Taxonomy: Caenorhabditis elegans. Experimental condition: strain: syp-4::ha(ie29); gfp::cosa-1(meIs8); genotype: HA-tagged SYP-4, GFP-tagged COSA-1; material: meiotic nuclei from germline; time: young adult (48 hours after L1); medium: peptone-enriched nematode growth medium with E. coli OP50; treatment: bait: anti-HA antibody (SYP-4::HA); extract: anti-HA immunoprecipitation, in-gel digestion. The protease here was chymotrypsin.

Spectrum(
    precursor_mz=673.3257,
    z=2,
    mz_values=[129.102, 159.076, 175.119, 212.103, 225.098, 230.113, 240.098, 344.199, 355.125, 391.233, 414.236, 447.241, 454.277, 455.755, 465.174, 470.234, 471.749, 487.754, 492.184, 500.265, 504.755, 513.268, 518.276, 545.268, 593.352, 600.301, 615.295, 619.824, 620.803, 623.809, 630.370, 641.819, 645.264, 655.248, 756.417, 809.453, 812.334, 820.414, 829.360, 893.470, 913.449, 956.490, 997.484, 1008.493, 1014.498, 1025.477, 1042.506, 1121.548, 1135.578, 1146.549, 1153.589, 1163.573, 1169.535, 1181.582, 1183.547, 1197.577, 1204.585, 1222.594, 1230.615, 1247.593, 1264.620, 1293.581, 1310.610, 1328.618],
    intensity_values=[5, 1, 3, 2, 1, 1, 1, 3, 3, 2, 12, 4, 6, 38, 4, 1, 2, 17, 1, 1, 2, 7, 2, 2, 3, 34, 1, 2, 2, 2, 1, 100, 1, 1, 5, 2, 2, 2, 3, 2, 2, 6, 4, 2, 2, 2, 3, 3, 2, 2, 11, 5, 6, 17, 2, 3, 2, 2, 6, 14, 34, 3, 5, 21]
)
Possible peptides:
1) DAQTGADREVQR: 0.30
2) SHIRVWSATDSS: 0.10
The evidence is split between these peptides.
Neutral mass: 1344.637 Da
Fragment assignments (best match):
- y4-18, 513.27
- y11, 1230.62
- y1, 175.12
- y9-17, 1014.50
- y8-17, 913.45
- b10-18, 1025.48
- a2, 159.08